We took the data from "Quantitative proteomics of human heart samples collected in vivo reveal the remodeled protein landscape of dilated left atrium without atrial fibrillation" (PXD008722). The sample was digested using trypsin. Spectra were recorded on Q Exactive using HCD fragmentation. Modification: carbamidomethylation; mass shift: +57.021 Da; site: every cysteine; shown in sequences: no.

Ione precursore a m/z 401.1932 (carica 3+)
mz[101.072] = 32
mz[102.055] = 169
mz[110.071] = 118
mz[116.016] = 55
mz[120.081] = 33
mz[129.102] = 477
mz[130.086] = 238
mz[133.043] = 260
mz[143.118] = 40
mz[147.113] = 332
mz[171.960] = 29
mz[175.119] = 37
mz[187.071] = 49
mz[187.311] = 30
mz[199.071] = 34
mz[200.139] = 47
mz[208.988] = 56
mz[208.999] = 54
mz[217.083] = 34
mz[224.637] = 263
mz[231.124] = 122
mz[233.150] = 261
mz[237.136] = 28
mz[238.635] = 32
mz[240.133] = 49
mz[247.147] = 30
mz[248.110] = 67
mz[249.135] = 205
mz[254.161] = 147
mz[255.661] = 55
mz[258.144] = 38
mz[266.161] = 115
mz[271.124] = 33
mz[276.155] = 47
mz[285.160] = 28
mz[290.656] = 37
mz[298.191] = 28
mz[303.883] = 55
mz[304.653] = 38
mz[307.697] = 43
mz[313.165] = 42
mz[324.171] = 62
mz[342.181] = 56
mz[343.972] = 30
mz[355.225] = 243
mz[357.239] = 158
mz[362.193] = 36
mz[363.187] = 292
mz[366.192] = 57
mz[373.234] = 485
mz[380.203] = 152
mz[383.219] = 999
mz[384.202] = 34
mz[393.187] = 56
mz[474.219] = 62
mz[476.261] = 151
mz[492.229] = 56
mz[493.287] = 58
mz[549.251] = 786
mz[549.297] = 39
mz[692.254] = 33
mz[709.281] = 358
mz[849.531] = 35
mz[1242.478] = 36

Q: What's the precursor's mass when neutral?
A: 1200.558 Da, obtained as 3 × (m/z − 1.00728).

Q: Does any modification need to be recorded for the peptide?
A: No, none.

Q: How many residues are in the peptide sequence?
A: A total of 10 residues.

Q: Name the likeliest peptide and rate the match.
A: {"KHNLCGESEK": 0.99}

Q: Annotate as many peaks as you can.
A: 102.06: immonium E, 110.07: immonium H, 129.10: y1-H2O, 130.09: y1-NH3, 133.04: immonium C(cam), 147.11: y1, 238.64: b4-NH3^2, 247.15: b4^2, 249.14: b2-NH3, 258.14: y2-H2O, 266.16: b2, 276.16: y2, 362.19: b3-H2O, 363.19: y3, 380.20: b3, 474.22: y4-H2O, 476.26: b4-NH3, 492.23: y4, 493.29: b4, 549.25: y5, 692.25: y6-NH3, 709.28: y6

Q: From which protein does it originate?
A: Glutathione S-transferase Mu 2 (GSTM2, P28161), residues 83 to 92.